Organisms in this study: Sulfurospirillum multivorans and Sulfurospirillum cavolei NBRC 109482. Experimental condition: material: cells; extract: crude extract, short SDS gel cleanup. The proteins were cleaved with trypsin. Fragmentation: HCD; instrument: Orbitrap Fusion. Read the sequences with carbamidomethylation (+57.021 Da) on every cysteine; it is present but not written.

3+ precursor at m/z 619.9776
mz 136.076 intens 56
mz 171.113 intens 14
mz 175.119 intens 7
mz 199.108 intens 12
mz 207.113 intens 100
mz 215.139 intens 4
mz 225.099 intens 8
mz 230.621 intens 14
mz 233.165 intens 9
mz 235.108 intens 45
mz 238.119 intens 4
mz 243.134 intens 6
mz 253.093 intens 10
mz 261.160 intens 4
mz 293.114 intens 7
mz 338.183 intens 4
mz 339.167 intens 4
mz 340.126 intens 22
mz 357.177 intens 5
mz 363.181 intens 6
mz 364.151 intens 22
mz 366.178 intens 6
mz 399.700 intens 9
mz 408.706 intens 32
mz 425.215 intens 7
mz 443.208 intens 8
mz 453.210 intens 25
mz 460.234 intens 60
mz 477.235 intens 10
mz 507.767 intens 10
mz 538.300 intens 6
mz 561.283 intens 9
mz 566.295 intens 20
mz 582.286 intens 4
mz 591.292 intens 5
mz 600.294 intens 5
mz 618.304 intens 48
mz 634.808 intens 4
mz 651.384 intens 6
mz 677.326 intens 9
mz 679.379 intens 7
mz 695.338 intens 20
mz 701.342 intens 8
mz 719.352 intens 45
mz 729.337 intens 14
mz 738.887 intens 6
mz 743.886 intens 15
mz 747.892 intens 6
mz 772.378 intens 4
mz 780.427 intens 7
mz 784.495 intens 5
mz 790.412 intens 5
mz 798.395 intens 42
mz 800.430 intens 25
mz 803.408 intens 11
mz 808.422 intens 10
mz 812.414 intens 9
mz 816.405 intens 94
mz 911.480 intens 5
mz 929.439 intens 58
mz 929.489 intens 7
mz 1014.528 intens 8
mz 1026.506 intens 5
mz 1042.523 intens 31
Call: AYELLSHDIPTGTPMGR, 0.99
Modifications: none | Formula: C81H128N22O26S | Theoretical neutral mass: 1856.9091 Da | Share of listed intensity explained: 82% | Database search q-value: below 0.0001 | Source protein: Aldehyde ferredoxin oxidoreductase (aor, A0AA86AMM1) | Protein's organism: Sulfurospirillum multivorans | Order not shown by the fragments: A1-Y2, H7-D8, M15-G16
Peaks accounted for:
  136.08 imm(Y)
  171.11 internal PT-CO
  175.12 y1
  199.11 internal PT
  207.11 a2
  215.14 internal EL-CO
  225.10 internal SH
  230.62 y4²⁺
  235.11 b2
  243.13 internal EL
  253.09 internal HD
  293.11 internal YE
  338.18 internal LSH
  340.13 internal SHD
  357.18 internal PTGT
  363.18 y3
  364.15 b3
  366.18 internal HDI
  399.70 y8-H2O²⁺
  408.71 y8²⁺
  443.21 y4-NH3
  453.21 internal LSHD
  460.23 y4
  477.24 b4
  561.28 y5
  582.29 y11-H2O²⁺
  591.29 y11²⁺
  600.29 y6-H2O
  618.30 y6
  634.81 y12²⁺
  701.34 y7-H2O
  719.35 y7
  738.89 y14-H2O²⁺
  747.89 y14²⁺
  798.40 y8-H2O
  803.41 y15-H2O²⁺
  812.41 y15²⁺
  816.41 y8
  911.48 y9-H2O
  929.44 b8
  929.49 y9
  1014.53 a9
  1026.51 y10-H2O
  1042.52 b9